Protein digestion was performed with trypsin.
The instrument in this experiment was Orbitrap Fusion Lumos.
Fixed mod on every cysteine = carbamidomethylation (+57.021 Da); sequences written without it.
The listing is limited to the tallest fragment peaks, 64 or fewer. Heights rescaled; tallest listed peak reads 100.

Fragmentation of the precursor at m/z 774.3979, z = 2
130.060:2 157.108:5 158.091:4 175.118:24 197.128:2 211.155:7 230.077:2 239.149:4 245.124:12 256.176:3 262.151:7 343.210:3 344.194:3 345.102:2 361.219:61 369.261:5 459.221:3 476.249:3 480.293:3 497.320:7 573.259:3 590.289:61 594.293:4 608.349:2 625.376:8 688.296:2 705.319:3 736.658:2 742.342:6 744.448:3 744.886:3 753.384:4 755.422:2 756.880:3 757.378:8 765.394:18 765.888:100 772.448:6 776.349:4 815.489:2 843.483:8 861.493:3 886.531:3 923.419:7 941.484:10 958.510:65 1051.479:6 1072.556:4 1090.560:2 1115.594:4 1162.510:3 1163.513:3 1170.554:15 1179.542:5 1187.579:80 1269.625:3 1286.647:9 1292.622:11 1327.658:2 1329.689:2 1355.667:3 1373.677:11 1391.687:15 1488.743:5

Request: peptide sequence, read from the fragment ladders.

Precursor: m/z 774.3979; charge: 2+; neutral mass: 1546.781 Da.

Starting from water plus a proton (19.018), the y series reads from the C-terminus:
y1 175.118: +156.100 = R
y2 262.151: +87.033 = S
y3 361.219: +99.068 = V
y4 476.249: +115.030 = D
y5 590.289: +114.040 = N
y6 705.319: +115.030 = D
y7 776.349: +71.030 = A
y8 923.419: +147.070 = F
y9 1051.479: +128.060 = Q
y10 1179.542: +128.063 = Q
y11 1292.622: +113.080 = L/I
y12 1391.687: +99.065 = V
Remaining mass between the last y ion and MH+: 156.10 = R

b ions in order from the N-terminus, measured from a proton (1.007):
b2 256.176: +255.169 = possibly R + V (order not shown)
b3 369.261: +113.085 = L/I
b4 497.320: +128.059 = Q
b5 625.376: +128.056 = Q
b6 772.448: +147.072 = F
b7 843.483: +71.035 = A
b8 958.510: +115.027 = D
b9 1072.556: +114.046 = N
b10 1187.579: +115.023 = D
b11 1286.647: +99.068 = V
b12 1373.677: +87.030 = S
Interval from the last b ion to the full peptide (MH+ less H2O): 156.10 = R

Answer: the peptide is RVLQQFADNDVSR, with calculated mass 1546.785 Da. Caveat: nothing in these steps tells L from I.

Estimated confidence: secure, 99%
Fragment assignments: y1-H2O at 157.11 | y1-NH3 at 158.09 | y1 at 175.12 | internal DN at 230.08 | b2-NH3 at 239.15 | y2-NH3 at 245.12 | b2 at 256.18 | y2 at 262.15 | y3-H2O at 343.21 | y3-NH3 at 344.19 | internal DND at 345.10 | y3 at 361.22 | b3 at 369.26 | y4-NH3 at 459.22 | y4 at 476.25 | b4-NH3 at 480.29 | b4 at 497.32 | y5-NH3 at 573.26 | y5 at 590.29 | b10^2 at 594.29 | b5-NH3 at 608.35 | b5 at 625.38 | y6 at 705.32 | a6 at 744.45 | b6-NH3 at 755.42 | precursor-H2O^2 at 765.39 | precursor-NH3^2 at 765.89 | b6 at 772.45 | y7 at 776.35 | a7 at 815.49 | b7 at 843.48 | y8 at 923.42 | b8-NH3 at 941.48 | b8 at 958.51 | y9 at 1051.48 | b9 at 1072.56 | y10-NH3 at 1162.51 | y10-NH3 isotope at 1163.51 | b10-NH3 at 1170.55 | y10 at 1179.54 | b10 at 1187.58 | b11-NH3 at 1269.63 | b11 at 1286.65 | y11 at 1292.62 | b12-H2O at 1355.67 | b12 at 1373.68 | y12 at 1391.69